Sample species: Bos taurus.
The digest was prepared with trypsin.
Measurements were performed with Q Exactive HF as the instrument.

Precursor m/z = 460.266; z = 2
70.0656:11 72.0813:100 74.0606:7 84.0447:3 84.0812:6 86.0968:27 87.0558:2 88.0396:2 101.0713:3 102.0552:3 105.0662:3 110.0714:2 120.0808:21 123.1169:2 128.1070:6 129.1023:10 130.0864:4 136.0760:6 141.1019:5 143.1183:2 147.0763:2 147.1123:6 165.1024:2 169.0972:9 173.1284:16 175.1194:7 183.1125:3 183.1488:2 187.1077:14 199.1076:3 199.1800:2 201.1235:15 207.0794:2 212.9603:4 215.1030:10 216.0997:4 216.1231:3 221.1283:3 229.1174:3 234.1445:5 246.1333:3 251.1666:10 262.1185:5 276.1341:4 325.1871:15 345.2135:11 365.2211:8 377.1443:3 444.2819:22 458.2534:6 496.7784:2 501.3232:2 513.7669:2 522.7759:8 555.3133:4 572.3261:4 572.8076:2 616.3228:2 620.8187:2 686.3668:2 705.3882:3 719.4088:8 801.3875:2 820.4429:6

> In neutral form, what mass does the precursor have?
918.517 Da, where the mass equals 2 times (m/z − 1.00728).

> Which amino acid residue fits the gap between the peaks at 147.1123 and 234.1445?
For a gap of 87.0322, the match is serine (S), with residue mass 87.0320.

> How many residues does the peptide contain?
Peptide length = 8 residues.

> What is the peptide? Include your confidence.
VTFQPLSK, probability 95%

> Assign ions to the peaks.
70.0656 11 immonium P
72.0813 100 immonium V
74.0606 7 immonium T
84.0447 3 immonium Q-NH3
84.0812 6 immonium K-NH3
86.0968 27 immonium L/I
87.0558 2 ?
88.0396 2 ?
101.0713 3 immonium Q
102.0552 3 ?
105.0662 3 ?
110.0714 2 ?
120.0808 21 immonium F
123.1169 2 ?
128.1070 6 ?
129.1023 10 y1-H2O+
130.0864 4 y1-NH3+
136.0760 6 ?
141.1019 5 ?
143.1183 2 ?
147.0763 2 ?
147.1123 6 y1+
165.1024 2 ?
169.0972 9 ?
173.1284 16 a2+
175.1194 7 ?
183.1125 3 b2-H2O+
183.1488 2 ?
187.1077 14 ?
199.1076 3 ?
199.1800 2 ?
201.1235 15 b2+
207.0794 2 ?
212.9603 4 ?
215.1030 10 ?
216.0997 4 ?
216.1231 3 ?
221.1283 3 ?
229.1174 3 ?
234.1445 5 y2+
246.1333 3 ?
251.1666 10 ?
262.1185 5 ?
276.1341 4 internal FQ
325.1871 15 ?
345.2135 11 ?
365.2211 8 ?
377.1443 3 ?
444.2819 22 y4+
458.2534 6 ?
496.7784 2 ?
501.3232 2 ?
513.7669 2 ?
522.7759 8 ?
555.3133 4 y5-NH3+
572.3261 4 ?
572.8076 2 ?
616.3228 2 ?
620.8187 2 ?
686.3668 2 ?
705.3882 3 ?
719.4088 8 y6+
801.3875 2 ?
820.4429 6 ?

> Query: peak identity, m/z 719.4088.
It is y6+ at m/z 719.4088: the last 6 residues (FQPLSK), charge 1+.

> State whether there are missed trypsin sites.
The peptide contains none.

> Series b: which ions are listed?
b2.